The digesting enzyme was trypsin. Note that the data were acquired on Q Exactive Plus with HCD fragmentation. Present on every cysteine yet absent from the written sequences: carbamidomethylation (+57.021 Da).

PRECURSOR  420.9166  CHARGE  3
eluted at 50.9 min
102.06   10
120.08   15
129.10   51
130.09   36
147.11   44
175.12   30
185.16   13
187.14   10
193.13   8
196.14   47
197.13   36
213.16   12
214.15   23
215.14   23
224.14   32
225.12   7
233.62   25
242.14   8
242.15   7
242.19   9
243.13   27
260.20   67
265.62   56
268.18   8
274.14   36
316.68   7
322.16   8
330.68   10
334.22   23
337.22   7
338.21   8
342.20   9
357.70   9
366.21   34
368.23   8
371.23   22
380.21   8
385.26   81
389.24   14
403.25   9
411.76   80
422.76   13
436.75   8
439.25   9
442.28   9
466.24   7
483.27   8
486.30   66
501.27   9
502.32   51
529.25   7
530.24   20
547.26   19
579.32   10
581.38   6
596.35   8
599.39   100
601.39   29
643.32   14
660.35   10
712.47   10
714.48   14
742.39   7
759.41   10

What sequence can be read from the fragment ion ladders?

At charge 3+, a precursor m/z of 420.9166 gives a neutral mass of 1259.728 Da.

Reading from the C-terminal end, the y series starts at water plus a proton (19.018):
y1 147.11: +128.09 = K
y2 260.20: +113.09 = L/I
y3 389.24: +129.04 = E
y4 502.32: +113.08 = L/I
y5 601.39: +99.07 = V
y6 714.48: +113.09 = L/I
What is left from the last y ion to MH+: 546.26 = a gap, not read here

The b series goes from the N-terminus, and its starting value is a proton (1.007):
b(n) 547.26: +546.25 = a gap, not read here
b(n) 660.35: +113.09 = L/I
b(n) 759.41: +99.06 = V

Reading, N- to C-terminus: [546.25 Da]LVLELK (unresolved stretches are given as masses). L is written for L/I.

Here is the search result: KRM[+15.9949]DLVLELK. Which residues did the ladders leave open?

546.25: KRM[+15.9949]D, 546.258 by calculation
Calculated mass 1259.727 Da; observed 1259.728 Da.

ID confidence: 99%
Interpreted peaks: 147.11 = y1; 260.20 = y2; 389.24 = y3; 502.32 = y4; 601.39 = y5; 714.48 = y6; 547.26 = b4; 274.14 = b4(2+); 660.35 = b5; 330.68 = b5(2+); 759.41 = b6; 380.21 = b6(2+); 436.75 = b7(2+); 501.27 = b8(2+); 129.10 = y1-H2O; 130.09 = y1-NH3; 242.19 = y2-H2O; 371.23 = y3-H2O; 268.18 = b2-NH3; 483.27 = b4-CH4SO; 529.25 = b4-H2O; 530.24 = b4-NH3; 265.62 = b4-NH3(2+); 596.35 = b5-CH4SO; 643.32 = b5-NH3; 322.16 = b5-NH3(2+); 742.39 = b6-NH3; 342.20 = int. VLE; 102.06 = immonium E
Probably co-isolated: QLLTPLR [z=2] - 175.12 = y1; 242.15 = b2; 385.26 = y3; 486.30 = y4; 599.39 = y5; 712.47 = y6